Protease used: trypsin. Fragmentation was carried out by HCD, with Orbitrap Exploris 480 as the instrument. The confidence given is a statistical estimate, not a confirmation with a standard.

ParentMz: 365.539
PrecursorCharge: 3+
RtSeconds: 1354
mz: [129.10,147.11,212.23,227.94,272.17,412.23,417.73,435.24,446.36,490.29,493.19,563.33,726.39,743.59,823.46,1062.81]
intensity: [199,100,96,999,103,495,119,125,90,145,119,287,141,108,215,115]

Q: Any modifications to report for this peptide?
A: Modifications to report: none.

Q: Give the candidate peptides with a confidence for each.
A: VTAPYKYPR
Posterior probability: 0.99

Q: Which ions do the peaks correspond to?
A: 412.23 -> b7^2, 563.33 -> y4, 823.46 -> y6, 726.39 -> y5, 435.24 -> y3, 272.17 -> y2

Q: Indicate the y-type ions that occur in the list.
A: y2, y3, y4, y5 and y6.

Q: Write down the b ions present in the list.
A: b7.

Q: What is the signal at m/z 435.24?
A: The ion y3 accounts for m/z 435.24: the last 3 residues (YPR), charge 1+.

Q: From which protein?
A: Acyl-coenzyme A synthetase ACSM1, mitochondrial (Acsm1, Q91VA0, Mus musculus), residues 536 to 544 (not unique: other genes encoding it, 5).